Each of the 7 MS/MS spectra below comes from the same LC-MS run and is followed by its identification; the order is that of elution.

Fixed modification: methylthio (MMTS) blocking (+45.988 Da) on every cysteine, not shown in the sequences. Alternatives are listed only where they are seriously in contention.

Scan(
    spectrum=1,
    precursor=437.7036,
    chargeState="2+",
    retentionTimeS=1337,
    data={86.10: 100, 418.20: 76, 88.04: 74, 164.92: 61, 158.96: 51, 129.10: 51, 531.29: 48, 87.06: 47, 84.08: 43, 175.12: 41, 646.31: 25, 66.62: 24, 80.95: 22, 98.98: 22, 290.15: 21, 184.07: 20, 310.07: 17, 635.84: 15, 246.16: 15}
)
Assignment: NNDIQDR
Confidence in the match: 99%
Calculated mass: 873.3941 Da
Explained intensity: 53%
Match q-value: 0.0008
Observed mass: 873.393 Da
Assignments: 175.12 -> y1, 290.15 -> y2, 418.20 -> y3, 531.29 -> y4, 87.06 -> a1, 86.10 -> L/I immonium, 88.04 -> D immonium

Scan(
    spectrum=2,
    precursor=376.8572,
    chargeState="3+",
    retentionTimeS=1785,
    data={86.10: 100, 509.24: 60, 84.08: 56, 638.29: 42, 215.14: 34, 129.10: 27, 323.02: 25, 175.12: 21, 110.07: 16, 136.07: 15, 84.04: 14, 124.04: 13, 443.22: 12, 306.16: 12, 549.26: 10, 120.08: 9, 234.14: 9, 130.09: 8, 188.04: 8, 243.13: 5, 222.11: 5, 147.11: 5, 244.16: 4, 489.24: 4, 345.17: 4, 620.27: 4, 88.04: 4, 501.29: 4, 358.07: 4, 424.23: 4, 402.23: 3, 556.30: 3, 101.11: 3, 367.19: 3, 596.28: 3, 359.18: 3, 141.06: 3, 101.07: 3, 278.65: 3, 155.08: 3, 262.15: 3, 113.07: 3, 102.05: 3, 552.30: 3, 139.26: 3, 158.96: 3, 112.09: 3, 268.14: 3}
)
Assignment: KNGGTDIHMR
Confidence in the match: 90%
Calculated mass: 1127.5506 Da
Explained intensity: 41%
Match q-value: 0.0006
Observed mass: 1127.550 Da
Assignments: 175.12 -> y1, 306.16 -> y2, 443.22 -> y3, 222.11 -> y3^2, 556.30 -> y4, 278.65 -> y4^2, 113.07 -> b2-18^2, 101.11 -> a1, 84.08 -> K-17 immonium, 86.10 -> L/I immonium, 88.04 -> D immonium, 110.07 -> H immonium, 112.09 -> R-17 immonium

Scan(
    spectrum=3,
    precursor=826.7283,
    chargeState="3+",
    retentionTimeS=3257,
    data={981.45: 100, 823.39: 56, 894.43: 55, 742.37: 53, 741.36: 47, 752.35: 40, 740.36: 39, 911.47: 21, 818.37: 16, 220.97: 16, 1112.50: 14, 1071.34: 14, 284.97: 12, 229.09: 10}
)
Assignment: KANPSTNPTLNNNMSAATTNSSSR
Confidence in the match: 90%
Calculated mass: 2477.1565 Da
Explained intensity: 68%
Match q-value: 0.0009
Observed mass: 2477.163 Da
Assignments: 752.35 -> y7, 823.39 -> y8, 894.43 -> y9, 981.45 -> y10, 1112.50 -> y11, 911.47 -> b9, 740.36 -> b14-18^2, 229.09 -> internal NN

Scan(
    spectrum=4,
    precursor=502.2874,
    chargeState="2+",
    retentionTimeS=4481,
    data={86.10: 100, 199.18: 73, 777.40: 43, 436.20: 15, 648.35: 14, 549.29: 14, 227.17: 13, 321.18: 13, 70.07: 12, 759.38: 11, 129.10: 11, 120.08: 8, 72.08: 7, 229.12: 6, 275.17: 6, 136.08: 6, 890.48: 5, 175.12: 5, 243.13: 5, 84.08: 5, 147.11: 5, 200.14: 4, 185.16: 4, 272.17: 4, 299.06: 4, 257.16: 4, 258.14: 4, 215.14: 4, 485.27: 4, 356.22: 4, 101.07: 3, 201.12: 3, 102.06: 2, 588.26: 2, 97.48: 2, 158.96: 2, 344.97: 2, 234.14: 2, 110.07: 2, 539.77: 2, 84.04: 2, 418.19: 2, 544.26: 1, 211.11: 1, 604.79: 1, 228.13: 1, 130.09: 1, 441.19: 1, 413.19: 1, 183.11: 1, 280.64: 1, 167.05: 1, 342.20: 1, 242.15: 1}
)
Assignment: LIEVIDSSK
Confidence in the match: 99%
Calculated mass: 1002.5597 Da
Explained intensity: 80%
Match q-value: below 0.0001
Observed mass: 1002.560 Da
Assignments: 147.11 -> y1, 234.14 -> y2, 321.18 -> y3, 436.20 -> y4, 549.29 -> y5, 648.35 -> y6, 777.40 -> y7, 890.48 -> y8, 227.17 -> b2, 356.22 -> b3, 129.10 -> y1-18, 130.09 -> y1-17, 418.19 -> y4-18, 759.38 -> y7-18, 199.18 -> a2, 201.12 -> internal EV-28, 211.11 -> internal EV-18, 215.14 -> internal IE-28, 229.12 -> internal EV, 243.13 -> internal IE, 342.20 -> internal IEV, 72.08 -> V immonium, 84.04 -> E-18 immonium, 84.08 -> K-17 immonium, 86.10 -> L/I immonium, 102.06 -> E immonium

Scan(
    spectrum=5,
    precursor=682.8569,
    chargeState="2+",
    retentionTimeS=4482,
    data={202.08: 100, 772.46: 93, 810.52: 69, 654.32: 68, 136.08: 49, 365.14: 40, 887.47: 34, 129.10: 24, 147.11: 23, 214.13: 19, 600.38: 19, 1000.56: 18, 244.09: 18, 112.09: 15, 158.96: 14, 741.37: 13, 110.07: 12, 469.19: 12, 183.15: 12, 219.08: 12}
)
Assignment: SNYIDPTKDLAK
Confidence in the match: 90%
Calculated mass: 1363.6983 Da
Explained intensity: 57%
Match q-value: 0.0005
Observed mass: 1363.699 Da
Assignments: 147.11 -> y1, 772.46 -> y7, 887.47 -> y8, 1000.56 -> y9, 202.08 -> b2, 365.14 -> b3, 129.10 -> y1-18, 136.08 -> Y immonium

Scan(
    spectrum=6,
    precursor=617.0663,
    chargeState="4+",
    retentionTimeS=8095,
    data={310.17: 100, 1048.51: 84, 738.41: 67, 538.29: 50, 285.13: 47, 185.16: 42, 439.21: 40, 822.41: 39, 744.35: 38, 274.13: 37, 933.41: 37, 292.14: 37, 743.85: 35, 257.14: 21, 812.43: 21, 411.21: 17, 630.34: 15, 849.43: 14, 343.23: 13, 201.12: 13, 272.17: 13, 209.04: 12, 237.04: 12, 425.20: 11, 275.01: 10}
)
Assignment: GPHFPEPLRNPEDLQTVLDYK
Confidence in the match: 90%
Calculated mass: 2464.2387 Da
Explained intensity: 64%
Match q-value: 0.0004
Observed mass: 2464.236 Da
Assignments: 310.17 -> y2, 425.20 -> y3, 538.29 -> y4, 738.41 -> y6, 292.14 -> b3, 439.21 -> b4, 743.85 -> b13^2, 849.43 -> y7-17, 274.13 -> b3-18, 744.35 -> b7-18, 411.21 -> a4, 201.12 -> internal TV, 257.14 -> internal HF-28, 285.13 -> internal HF

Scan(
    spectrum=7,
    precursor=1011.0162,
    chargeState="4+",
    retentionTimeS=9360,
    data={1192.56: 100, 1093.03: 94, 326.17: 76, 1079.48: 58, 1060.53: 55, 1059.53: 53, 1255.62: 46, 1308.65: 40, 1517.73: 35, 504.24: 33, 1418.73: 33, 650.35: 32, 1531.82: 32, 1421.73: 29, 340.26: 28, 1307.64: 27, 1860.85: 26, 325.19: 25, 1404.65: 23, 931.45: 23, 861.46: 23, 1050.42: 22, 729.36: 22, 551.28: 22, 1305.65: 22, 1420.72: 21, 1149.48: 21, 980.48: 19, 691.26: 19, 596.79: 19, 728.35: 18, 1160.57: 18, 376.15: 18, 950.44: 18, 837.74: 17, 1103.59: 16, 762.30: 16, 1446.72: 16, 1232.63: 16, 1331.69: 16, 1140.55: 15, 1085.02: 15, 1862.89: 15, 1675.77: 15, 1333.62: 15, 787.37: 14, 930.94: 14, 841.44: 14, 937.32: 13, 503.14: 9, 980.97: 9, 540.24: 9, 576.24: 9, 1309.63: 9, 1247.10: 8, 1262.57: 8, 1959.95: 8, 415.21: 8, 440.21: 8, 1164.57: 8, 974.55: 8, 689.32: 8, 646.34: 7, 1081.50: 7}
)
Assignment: LIIPYDKPWYEIPLDPQVGQNDDVEELSKEQIEK
Confidence in the match: 90%
Calculated mass: 4040.0306 Da
Explained intensity: 46%
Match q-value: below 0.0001
Observed mass: 4040.036 Da
Assignments: 646.34 -> y5, 861.46 -> y7, 974.55 -> y8, 1103.59 -> y9, 1232.63 -> y10, 1331.69 -> y11, 1446.72 -> y12, 1675.77 -> y14, 1860.85 -> y16, 930.94 -> y16^2, 1959.95 -> y17, 980.48 -> y17^2, 1093.03 -> y19^2, 1255.62 -> y22^2, 340.26 -> b3, 1418.73 -> b11, 1531.82 -> b12, 1247.10 -> y22-17^2, 325.19 -> internal PQV, 326.17 -> internal PLD, 376.15 -> internal PYD, 440.21 -> internal DPQV, 504.24 -> internal PYDK, 551.28 -> internal PLDPQ, 576.24 -> internal PWYE, 650.35 -> internal PLDPQV, 689.32 -> internal PWYEI, 787.37 -> internal PYDKPW, 931.45 -> y16^2 13C

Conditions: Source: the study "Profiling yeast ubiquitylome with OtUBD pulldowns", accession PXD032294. Biological source: Saccharomyces cerevisiae. Conditions of this sample: material: whole cell lysate, affinity pulldown eluate; medium: YPD; time: mid-exponential phase. Peptides were produced with trypsin as the protease. Note that the instrument was Q Exactive.